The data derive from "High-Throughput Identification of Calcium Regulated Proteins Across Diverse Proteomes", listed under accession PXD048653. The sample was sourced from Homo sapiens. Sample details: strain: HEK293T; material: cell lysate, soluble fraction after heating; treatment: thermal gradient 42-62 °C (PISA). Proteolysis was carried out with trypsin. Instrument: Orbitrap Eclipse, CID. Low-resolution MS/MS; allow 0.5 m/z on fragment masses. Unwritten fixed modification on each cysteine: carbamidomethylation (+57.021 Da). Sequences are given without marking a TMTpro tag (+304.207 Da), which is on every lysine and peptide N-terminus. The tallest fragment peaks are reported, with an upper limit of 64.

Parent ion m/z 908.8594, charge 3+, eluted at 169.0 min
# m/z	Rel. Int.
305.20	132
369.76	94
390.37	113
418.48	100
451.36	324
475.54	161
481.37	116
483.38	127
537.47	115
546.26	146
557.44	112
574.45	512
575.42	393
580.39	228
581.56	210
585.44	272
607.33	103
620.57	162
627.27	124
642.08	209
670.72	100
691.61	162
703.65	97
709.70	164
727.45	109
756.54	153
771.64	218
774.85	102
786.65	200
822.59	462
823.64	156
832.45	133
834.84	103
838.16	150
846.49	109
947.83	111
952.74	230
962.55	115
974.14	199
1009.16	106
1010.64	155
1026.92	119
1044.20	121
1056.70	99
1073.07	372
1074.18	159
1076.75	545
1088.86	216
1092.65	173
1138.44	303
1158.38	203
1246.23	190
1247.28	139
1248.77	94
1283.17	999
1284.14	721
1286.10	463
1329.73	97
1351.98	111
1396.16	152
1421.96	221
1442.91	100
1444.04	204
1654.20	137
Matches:
1. IGVPQEQLCLPLHILEEK (confidence 99%)
Mass error: +0.8 ppm
Share of listed intensity explained: 40%
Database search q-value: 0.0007
Assignments:
390.37 → a1
418.48 → b1
451.36 → y1
475.54 → b2
557.44 → y11+++ or b3-NH3
574.45 → b3
580.39 → y2
642.08 → y8++
709.70 → y3
771.64 → a5
822.59 → y4
823.64 → y4 isotope
1056.70 → b7
1073.07 → b16++
1283.17 → y8
1284.14 → y8 isotope
1329.73 → b9
1442.91 → b10